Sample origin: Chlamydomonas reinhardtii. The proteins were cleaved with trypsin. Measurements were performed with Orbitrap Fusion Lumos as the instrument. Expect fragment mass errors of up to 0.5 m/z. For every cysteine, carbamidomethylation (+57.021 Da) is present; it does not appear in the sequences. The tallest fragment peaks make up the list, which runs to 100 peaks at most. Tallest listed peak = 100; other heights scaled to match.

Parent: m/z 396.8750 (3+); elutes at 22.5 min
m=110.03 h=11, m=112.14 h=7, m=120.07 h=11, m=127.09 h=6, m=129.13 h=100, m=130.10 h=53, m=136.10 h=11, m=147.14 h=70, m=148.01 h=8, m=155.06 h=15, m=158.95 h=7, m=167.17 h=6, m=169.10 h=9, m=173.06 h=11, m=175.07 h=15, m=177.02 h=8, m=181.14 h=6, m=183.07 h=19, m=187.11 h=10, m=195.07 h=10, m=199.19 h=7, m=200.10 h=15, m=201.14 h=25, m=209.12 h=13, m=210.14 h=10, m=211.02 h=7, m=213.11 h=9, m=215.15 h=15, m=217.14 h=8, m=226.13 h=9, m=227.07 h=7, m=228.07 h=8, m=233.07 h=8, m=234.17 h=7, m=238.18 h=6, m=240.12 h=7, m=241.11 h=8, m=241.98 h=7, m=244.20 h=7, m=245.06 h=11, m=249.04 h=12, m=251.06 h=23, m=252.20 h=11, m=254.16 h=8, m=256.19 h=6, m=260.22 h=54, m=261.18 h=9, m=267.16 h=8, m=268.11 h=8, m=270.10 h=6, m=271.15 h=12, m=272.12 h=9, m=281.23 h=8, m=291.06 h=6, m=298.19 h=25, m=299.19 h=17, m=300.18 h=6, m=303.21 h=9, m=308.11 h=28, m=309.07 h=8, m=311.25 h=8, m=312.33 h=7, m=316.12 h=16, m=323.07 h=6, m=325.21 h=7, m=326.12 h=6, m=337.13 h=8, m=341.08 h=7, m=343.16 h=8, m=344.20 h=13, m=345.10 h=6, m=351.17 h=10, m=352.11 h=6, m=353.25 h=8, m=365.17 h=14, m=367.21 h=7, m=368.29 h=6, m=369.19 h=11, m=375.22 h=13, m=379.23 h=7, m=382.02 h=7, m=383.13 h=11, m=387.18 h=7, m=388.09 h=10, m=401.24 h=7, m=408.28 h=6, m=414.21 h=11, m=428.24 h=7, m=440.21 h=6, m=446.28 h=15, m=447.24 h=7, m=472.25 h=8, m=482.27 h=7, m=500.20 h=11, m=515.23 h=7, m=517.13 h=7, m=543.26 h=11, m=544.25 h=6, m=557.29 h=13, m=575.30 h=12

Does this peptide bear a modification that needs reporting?
None.

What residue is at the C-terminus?
Lysine (K).

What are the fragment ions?
147.14: y1 +K
260.22: y2 +I
375.22: y3 +D
446.28: y4 +A
575.30: y5 +E
200.10: b2 +AK
414.21: b4 +VD
543.26: b5 +E
129.13: y1-H2O
183.07: b2-NH3
281.23: b3-H2O

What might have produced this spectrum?
AKVDEAEADIK
Confidence: high

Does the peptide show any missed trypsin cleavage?
1 left uncut: after K2.

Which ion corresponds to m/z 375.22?
For m/z 375.22, the assignment is y3: the last 3 residues (DIK), charge 1+.